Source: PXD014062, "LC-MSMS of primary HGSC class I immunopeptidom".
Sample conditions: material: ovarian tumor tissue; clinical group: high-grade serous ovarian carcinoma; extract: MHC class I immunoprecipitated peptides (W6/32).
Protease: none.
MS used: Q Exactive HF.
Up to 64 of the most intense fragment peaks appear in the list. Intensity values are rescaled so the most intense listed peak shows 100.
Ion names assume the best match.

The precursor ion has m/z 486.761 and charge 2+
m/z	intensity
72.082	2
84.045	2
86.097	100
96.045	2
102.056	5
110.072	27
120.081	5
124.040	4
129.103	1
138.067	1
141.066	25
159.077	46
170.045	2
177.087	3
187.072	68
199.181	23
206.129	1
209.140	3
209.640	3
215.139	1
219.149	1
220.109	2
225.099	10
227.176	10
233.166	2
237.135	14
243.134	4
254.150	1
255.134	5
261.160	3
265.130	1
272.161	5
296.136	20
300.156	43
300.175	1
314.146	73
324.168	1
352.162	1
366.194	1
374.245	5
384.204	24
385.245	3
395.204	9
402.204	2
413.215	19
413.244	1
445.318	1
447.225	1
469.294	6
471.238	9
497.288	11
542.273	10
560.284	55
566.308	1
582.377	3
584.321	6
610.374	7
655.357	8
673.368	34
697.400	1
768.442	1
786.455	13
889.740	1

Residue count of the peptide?
Peptide length = 9 residues.

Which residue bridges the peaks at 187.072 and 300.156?
The difference is 113.084, which corresponds to leucine or isoleucine (L/I), residue mass 113.084.

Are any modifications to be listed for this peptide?
The answer is no.

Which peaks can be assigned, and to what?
[(72.082, "immonium V"), (84.045, "immonium E-H2O"), (86.097, "immonium L/I"), (102.056, "immonium E"), (110.072, "immonium H"), (120.081, "immonium F"), (159.077, "a2"), (177.087, "y2"), (187.072, "b2"), (199.181, "int LL-CO"), (209.140, "int VH-CO"), (215.139, "int EL-CO"), (225.099, "int HS"), (227.176, "int LL"), (233.166, "int LF-CO"), (237.135, "int VH"), (243.134, "int EL"), (261.160, "int LF"), (272.161, "a3"), (296.136, "y3-H2O"), (300.156, "b3"), (314.146, "y3"), (324.168, "int VHS"), (374.245, "int LLF"), (384.204, "int FVH"), (385.245, "a4"), (395.204, "y4-H2O"), (413.215, "y4"), (413.244, "b4"), (471.238, "int FVHS"), (497.288, "int LFVH"), (542.273, "y5-H2O"), (560.284, "y5"), (655.357, "y6-H2O"), (673.368, "y6"), (768.442, "y7-H2O"), (786.455, "y7")]

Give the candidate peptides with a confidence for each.
GELLFVHSA
Match probability: 99%
Alternative assignments: -

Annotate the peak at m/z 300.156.
Identity of m/z 300.156: b3 - the first 3 residues (GEL), charge 1+.